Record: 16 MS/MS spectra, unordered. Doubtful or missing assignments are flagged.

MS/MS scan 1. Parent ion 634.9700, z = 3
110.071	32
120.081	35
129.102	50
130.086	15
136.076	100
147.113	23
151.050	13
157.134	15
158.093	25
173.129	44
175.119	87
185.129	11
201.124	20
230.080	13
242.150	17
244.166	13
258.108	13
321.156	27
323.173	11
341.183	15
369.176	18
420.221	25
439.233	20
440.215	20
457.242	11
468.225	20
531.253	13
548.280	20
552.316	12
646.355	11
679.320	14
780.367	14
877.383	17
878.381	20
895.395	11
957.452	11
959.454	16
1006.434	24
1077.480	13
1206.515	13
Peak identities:
y1	175.12
y4	420.22
y5	548.28
y6	679.32
y7	780.37
y8	895.40
b5	457.24
y5-NH3	531.25
y8-H2O	877.38
y9-NH3	1006.43
b4-NH3	369.18
b5-H2O	439.23
b5-NH3	440.22
b6-H2O	552.32
a2	158.09
internal AL-CO	157.13
internal TV-CO	173.13
internal AL	185.13
internal TV	201.12
internal LQ	242.15
Peptide matches:
1. QGTVALQE[Dehydrated]AQDTMQGTSR, probability 0.30
2. something else, probability 0.70

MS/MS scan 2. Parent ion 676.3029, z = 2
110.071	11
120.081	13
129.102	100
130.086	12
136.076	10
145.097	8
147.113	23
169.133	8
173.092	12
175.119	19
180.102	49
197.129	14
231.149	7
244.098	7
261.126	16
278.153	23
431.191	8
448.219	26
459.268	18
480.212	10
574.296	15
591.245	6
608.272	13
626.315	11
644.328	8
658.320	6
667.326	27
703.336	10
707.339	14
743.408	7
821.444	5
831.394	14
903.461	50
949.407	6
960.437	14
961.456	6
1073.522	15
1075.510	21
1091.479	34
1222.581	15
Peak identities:
y1	175.12
y4	459.27
y5	574.30
y6	703.34
y7	831.39
y8	960.44
y9	1091.48
b2	261.13
b2-CH4SO	197.13
Peptide matches:
1. LM[Oxidation]MEQEN[Deamidated]GNLR, probability 0.99

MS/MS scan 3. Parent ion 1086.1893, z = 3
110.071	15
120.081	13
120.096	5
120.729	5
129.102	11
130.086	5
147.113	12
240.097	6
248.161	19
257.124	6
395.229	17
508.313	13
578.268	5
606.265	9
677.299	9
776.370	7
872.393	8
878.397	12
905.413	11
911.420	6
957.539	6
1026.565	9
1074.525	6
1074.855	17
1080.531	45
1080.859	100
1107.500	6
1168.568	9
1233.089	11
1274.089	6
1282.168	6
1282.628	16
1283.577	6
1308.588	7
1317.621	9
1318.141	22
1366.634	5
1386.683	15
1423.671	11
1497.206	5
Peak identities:
y1	147.11
y2	248.16
y3	395.23
y4	508.31
y9	1026.57
b2	257.12
y1-H2O	129.10
y1-NH3	130.09
b2-NH3	240.10
b5-NH3	606.27
b6-NH3	677.30
b7-NH3	776.37
b8-NH3	905.41
b19-NH3(2+)	1107.50
b24-NH3(2+)	1366.63
imm. H	110.07
imm. F	120.08
Peptide matches:
1. QQTQHAVEGDC[Carbamidomethyl]DIHVLK[Formyl]QDGQFSVLFTK, probability 0.30
2. something else, probability 0.70

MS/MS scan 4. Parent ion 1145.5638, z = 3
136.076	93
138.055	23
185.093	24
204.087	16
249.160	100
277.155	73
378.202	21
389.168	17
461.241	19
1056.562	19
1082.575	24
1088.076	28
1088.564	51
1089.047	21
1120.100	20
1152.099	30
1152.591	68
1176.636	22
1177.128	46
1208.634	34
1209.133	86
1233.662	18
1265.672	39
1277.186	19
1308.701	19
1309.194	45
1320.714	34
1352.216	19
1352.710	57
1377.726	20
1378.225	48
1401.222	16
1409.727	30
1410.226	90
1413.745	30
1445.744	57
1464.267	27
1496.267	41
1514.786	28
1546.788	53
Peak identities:
y20(2+)	1088.56
y23(2+)	1209.13
y24(2+)	1265.67
y25(2+)	1309.19
imm. Y	136.08
Peptide matches:
1. M[Oxidation]PSESAAQSLAVALPLQTKADAN[Deamidated]RTAPSGSEYR, probability 0.45
2. M[Oxidation]PSESAAQSLAVALPLQ[Deamidated]TKADANRTAPSGSEYR, probability 0.10
3. something else, probability 0.45

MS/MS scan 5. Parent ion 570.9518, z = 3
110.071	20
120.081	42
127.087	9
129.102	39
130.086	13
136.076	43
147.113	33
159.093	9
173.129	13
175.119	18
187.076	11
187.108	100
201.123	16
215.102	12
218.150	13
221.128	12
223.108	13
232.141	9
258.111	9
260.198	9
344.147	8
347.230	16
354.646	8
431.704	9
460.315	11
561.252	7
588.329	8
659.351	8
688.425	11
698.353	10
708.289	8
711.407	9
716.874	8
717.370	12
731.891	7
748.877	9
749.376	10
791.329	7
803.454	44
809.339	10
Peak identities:
y1	147.11
y2	260.20
y3	347.23
y4	460.32
y6	688.43
y7	803.45
b4	561.25
b5	708.29
b5(2+)	354.65
b6	809.34
y1-H2O	129.10
y1-NH3	130.09
y12-H2O(2+)	716.87
b6-H2O	791.33
internal DDL	344.15
imm. H	110.07
imm. Y	136.08
y12-H2O(2+) 13C	717.37
Peptide matches:
1. M[Oxidation]LHYM[Oxidation]TVDDLLSLK, probability 0.55
2. MLH[Oxidation]YM[Oxidation]TVDDLLSLK, probability 0.20
3. something else, probability 0.25
Too few site-determining ions to place the modification firmly.

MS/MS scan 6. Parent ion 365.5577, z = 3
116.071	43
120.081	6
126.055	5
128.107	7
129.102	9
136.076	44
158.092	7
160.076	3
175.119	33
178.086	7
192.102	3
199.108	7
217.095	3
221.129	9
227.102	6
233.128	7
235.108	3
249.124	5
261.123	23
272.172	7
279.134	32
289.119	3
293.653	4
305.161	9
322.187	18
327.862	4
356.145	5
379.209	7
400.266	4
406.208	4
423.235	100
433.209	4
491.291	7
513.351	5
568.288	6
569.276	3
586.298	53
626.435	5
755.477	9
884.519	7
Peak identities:
y1	175.12
y2	272.17
y3	400.27
y4	513.35
y5	626.44
y6	755.48
y7	884.52
y8(2+)	491.29
y8(3+)	327.86
y1-NH3	158.09
Peptide matches:
1. LPQ[Deamidated]ELLKPR, probability 0.99

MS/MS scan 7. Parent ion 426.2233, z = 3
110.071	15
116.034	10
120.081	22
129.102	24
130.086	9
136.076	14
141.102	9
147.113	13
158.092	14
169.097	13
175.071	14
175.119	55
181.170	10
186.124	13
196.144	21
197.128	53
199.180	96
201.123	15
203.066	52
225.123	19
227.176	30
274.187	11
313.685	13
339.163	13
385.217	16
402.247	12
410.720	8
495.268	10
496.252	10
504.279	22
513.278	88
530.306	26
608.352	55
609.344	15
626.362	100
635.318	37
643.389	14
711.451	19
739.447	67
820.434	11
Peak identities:
y1	175.12
y4	504.28
y5	635.32
y6	820.43
y6(2+)	410.72
y1-NH3	158.09
y3-H2O	385.22
a2	201.12
Peptide matches:
1. LDDLK[Carbamidomethyl]MTVER, probability 0.40
2. something else, probability 0.60

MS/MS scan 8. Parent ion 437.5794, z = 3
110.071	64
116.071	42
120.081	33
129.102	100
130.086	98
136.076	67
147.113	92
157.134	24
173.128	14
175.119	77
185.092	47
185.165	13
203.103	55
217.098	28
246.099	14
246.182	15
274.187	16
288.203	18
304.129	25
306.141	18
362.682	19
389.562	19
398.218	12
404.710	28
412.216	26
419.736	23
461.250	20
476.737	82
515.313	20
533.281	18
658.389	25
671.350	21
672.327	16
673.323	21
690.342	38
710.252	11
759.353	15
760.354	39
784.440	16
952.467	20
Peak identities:
y1	147.11
y2	246.18
b9	952.47
y1-H2O	129.10
y1-NH3	130.09
y8-NH3(2+)	461.25
a2	173.13
Peptide matches:
1. LSATESIVEIVK with a sodium ion in place of a proton (+21.982 Da); the site is not settled, probability 0.40
2. something else, probability 0.60

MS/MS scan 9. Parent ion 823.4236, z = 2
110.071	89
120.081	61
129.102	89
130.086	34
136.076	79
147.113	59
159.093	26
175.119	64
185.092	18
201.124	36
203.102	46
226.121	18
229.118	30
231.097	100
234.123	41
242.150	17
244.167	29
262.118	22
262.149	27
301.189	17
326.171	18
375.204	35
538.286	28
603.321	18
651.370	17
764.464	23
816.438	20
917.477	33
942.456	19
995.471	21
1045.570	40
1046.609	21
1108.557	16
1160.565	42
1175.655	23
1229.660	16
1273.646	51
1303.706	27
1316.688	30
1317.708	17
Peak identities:
y1	147.11
y4	538.29
y5	651.37
y6	764.46
y10	1229.66
y11	1316.69
b2	231.10
b9	995.47
b10	1108.56
y1-H2O	129.10
y1-NH3	130.09
a2	203.10
imm. H	110.07
imm. Y	136.08
Peptide matches:
1. TEVSS[Formyl]NHVLIYLDK, probability 0.80
2. something else, probability 0.20

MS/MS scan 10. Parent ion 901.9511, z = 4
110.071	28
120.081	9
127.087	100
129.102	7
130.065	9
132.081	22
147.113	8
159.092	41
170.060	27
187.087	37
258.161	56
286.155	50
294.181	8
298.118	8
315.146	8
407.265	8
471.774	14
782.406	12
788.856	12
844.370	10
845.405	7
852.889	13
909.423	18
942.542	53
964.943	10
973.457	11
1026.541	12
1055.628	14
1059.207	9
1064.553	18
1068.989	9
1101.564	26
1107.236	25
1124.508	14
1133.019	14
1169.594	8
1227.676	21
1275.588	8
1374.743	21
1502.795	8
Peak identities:
y1	147.11
y2	294.18
y3	407.27
y8	942.54
y8(2+)	471.77
y9	1055.63
y11	1227.68
y12	1374.74
y13	1502.80
b2	286.16
b23(2+)	1275.59
y1-H2O	129.10
a2	258.16
internal WQ	315.15
imm. H	110.07
imm. F	120.08
imm. W	159.09
Peptide matches:
1. VWQDAC[Carbamidomethyl]SPLPK[Formyl]TQANHGALQFGDIPTSHLLFK, probability 0.15
2. VWQDAC[Carbamidomethyl]S[Formyl]PLPKTQANHGALQFGDIPTSHLLFK, probability 0.15
3. something else, probability 0.70
Too few site-determining ions to place the modification firmly.

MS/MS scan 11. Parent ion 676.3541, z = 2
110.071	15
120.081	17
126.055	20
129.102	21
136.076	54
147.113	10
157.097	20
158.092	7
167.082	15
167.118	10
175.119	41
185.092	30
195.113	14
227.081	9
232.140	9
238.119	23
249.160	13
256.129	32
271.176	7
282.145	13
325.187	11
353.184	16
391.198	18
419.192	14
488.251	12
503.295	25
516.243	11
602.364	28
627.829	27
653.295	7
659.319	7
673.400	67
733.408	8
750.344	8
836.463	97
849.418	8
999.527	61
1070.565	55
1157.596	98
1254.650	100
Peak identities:
y1	175.12
y4	503.30
y5	602.36
y6	673.40
y7	836.46
y8	999.53
y9	1070.57
y10	1157.60
y11	1254.65
y11(2+)	627.83
b2	195.11
b3	282.15
b4	353.18
b5	516.24
b7	750.34
b8	849.42
y1-NH3	158.09
y2-NH3	271.18
a2	167.12
a4	325.19
a5	488.25
internal PS-CO	157.10
internal PS-H2O	167.08
internal PS	185.09
internal PSA-H2O	238.12
internal PSA	256.13
internal PSAY	419.19
internal PSAYYA	653.30
imm. Y	136.08
Peptide matches:
1. PPSAYYAVSQLR, probability 0.99

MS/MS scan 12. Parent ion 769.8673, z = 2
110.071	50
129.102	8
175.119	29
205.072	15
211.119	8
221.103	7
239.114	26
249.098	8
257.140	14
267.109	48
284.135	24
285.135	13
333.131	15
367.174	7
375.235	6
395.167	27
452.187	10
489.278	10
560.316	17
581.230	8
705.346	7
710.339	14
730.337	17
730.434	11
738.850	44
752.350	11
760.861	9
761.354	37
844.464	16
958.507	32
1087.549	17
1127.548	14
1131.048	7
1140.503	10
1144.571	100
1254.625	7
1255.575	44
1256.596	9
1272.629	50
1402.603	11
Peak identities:
y1	175.12
y3	375.24
y4	489.28
y5	560.32
y8	844.46
y9	958.51
y10	1087.55
y11	1144.57
y12	1272.63
y13(2+)	705.35
b2	267.11
b3	395.17
b4	452.19
b5	581.23
y11-NH3	1127.55
y12-H2O	1254.63
b2-H2O	249.10
a2	239.11
a3	367.17
p-H2O(2+)	760.86
p-NH3(2+)	761.35
imm. H	110.07
Peptide matches:
1. [Formyl]-THQGENNGLANSIR, probability 0.60
2. T[Formyl]HQGENNGLANSIR, probability 0.25
Too few site-determining ions to place the modification firmly.

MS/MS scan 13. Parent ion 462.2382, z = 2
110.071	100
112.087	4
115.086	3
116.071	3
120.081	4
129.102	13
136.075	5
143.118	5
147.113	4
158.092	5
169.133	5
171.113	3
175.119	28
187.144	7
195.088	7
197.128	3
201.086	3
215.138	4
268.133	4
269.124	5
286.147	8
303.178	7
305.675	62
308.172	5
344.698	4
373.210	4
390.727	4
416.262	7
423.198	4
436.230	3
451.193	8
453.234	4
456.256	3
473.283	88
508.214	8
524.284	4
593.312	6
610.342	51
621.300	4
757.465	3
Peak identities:
y1	175.12
y2	303.18
y3	416.26
y4	473.28
y5	610.34
y5(2+)	305.68
y7(2+)	390.73
b4	451.19
b5	508.21
b6	621.30
y1-NH3	158.09
y4-NH3	456.26
y5-NH3	593.31
a4	423.20
p-H2O(2+)	453.23
internal GL-CO	143.12
internal GL	171.11
internal HG	195.09
internal GLH	308.17
internal HGIQ	436.23
imm. H	110.07
imm. R-NH3	112.09
Peptide matches:
1. [Formyl]-DGLHGIQR, probability 0.85
2. something else, probability 0.15

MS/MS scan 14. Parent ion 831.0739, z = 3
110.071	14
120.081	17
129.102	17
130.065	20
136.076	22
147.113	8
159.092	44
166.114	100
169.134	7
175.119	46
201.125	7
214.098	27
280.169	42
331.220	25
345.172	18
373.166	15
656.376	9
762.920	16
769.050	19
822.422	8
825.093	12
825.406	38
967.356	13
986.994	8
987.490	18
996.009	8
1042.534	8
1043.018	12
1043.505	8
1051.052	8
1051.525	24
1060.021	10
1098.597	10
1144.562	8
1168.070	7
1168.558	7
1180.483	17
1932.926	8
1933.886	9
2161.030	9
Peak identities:
y1	175.12
y2	331.22
y2(2+)	166.11
y4(2+)	280.17
y11(2+)	656.38
y13(2+)	762.92
y17(2+)	996.01
y18(2+)	1060.02
y19(3+)	769.05
b2	373.17
b7	967.36
b9	1180.48
b18	2161.03
y9-NH3	1098.60
y14-H2O(2+)	822.42
y17-H2O(2+)	986.99
y17-NH3(2+)	987.49
y18-NH3(2+)	1051.53
y19-NH3(2+)	1144.56
a2	345.17
p-NH3(3+)	825.41
internal SL	201.13
imm. W	159.09
Peptide matches:
1. WWQSQNDVNPVSLQLDLDRR, carrying a sodium ion in place of a proton (+21.982 Da) at an undetermined site, probability 0.40
2. something else, probability 0.60

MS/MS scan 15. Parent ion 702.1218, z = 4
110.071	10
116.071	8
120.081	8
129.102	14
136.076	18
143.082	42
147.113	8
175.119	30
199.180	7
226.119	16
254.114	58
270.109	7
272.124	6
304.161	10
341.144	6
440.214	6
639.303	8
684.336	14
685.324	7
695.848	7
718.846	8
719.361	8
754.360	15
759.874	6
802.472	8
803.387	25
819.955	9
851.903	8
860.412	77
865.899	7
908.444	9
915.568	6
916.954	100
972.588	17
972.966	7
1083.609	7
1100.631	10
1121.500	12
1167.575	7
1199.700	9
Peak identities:
y1	147.11
y6	802.47
y9	1100.63
y10	1199.70
y15(2+)	819.96
b13	1167.58
b16(2+)	718.85
b17(2+)	754.36
y1-H2O	129.10
y9-NH3	1083.61
b20-H2O(2+)	908.44
imm. H	110.07
Peptide matches:
1. KALHEGVGSGSGSPDGAVVQGLVEK[Carbamidomethyl]LEK, probability 0.35
2. something else, probability 0.65

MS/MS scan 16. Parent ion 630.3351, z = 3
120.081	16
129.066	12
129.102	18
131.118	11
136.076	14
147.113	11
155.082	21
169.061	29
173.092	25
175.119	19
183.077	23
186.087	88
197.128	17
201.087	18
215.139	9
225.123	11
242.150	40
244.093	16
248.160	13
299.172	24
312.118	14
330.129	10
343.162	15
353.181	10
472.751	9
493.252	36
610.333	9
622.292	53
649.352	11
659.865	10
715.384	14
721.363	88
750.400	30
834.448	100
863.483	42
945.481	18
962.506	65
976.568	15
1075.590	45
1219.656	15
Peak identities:
y1	147.11
y2	248.16
y5	649.35
y6	750.40
y7	863.48
y8	976.57
y10	1219.66
y10(2+)	610.33
y11(2+)	659.87
b2	201.09
b3	330.13
y1-H2O	129.10
y12-NH3(2+)	715.38
b2-H2O	183.08
b3-H2O	312.12
a2	173.09
internal QVD	343.16
Peptide matches:
1. EAELQVDQILTK[Carbamidomethyl]SETK, probability 0.70
2. something else, probability 0.30

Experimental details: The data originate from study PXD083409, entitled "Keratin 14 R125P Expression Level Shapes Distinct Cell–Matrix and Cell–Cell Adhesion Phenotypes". Sample: Homo sapiens. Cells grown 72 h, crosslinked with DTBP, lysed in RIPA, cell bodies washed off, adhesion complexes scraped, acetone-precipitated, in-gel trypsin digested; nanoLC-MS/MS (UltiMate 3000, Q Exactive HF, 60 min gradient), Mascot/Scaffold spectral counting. Recorded for this sample: material: integrin adhesion complexes from keratinocytes; time: 72 h culture; extract: DTBP-crosslinked integrin adhesion complex isolation, in-gel trypsin digestion. The digesting enzyme was trypsin. The mass spectrometer used for acquisition was Q Exactive HF.